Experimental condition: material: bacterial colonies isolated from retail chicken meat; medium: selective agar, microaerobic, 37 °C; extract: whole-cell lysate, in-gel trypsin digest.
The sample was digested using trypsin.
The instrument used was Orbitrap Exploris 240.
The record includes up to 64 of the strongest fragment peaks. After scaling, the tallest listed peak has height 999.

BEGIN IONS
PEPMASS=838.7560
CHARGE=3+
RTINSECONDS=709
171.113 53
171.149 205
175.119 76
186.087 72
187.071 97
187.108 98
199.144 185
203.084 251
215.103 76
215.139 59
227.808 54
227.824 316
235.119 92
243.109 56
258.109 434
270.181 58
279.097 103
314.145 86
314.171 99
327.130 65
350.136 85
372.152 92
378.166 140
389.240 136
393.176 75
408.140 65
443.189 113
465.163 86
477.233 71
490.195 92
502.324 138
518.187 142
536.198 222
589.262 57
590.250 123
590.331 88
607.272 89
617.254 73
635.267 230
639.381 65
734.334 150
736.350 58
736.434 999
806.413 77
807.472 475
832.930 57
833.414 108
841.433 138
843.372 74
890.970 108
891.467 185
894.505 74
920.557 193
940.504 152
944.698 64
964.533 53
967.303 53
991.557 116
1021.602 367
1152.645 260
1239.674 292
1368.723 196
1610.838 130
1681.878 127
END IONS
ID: AGEYDVVVAGGQESMTLAPHLLEK (99%)
PTMs: none; Precursor error: -0.4 ppm; Share of listed intensity explained: 81%; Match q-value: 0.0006; Order taken from the database: A1-E3, Y4-D5, G10-Q12, L22-K24
Assigned peaks: 389.240 y3+, 502.324 y4+, 639.381 y5+, 736.434 y6+, 807.472 y7+, 920.557 y8+, 1021.602 y9+, 1152.645 y10+, 1239.674 y11+, 1368.723 y12+, 1610.838 y15+, 1681.878 y16+, 841.433 y16++, 890.970 y17++, 940.504 y18++, 258.109 b3+, 536.198 b5+, 635.267 b6+, 734.334 b7+, 833.414 b8+, 832.930 y16-NH3++, 518.187 b5-H2O+, 617.254 b6-H2O+, 607.272 a6+, 171.113 VA internal, 171.149 VV-CO internal, 186.087 GQ internal, 187.071 GE internal, 187.108 DV-CO internal, 199.144 VV internal, 215.103 DV internal, 215.139 TL internal, 235.119 PH internal, 243.109 GGQ internal, 270.181 VVA internal, 279.097 YD internal, 314.145 AGGQ internal, 314.171 DVV internal, 350.136 GEY internal, 372.152 GGQE internal, 378.166 YDV internal, 408.140 EYD internal, 465.163 GEYD internal, 477.233 YDVV internal, 590.331 PHLLE internal, 891.467 y17++ M+1